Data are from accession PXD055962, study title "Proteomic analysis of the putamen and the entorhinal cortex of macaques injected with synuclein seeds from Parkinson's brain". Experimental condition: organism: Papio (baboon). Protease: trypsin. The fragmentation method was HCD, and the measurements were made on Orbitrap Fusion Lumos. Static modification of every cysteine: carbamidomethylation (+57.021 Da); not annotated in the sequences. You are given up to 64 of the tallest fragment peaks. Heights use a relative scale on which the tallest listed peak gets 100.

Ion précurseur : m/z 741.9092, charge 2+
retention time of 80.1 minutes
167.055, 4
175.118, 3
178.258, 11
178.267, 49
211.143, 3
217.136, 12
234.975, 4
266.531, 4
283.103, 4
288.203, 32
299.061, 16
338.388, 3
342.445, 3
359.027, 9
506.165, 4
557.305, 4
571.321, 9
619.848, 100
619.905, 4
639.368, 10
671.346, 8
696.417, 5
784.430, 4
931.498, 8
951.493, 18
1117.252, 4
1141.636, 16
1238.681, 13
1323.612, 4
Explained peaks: 175.118 y1, 288.203 y2, 557.305 y5, 671.346 y6, 784.430 y7, 931.498 y8, 1141.636 y10, 571.321 y10++, 1238.681 y11, 619.848 y11++, 217.136 a2, 211.143 int(LP)
Candidate peptides:
- MLPPLFLNPGDLR, 99%
Formula: C69H111N17O17S
Calculated mass: 1481.8065 Da
Mass error: -1.8 ppm
Intensity explained: 58%
Bonds covered: 8 of 12
Precursor neutral mass: 1481.804 Da
Specificity: one end was not made by the enzyme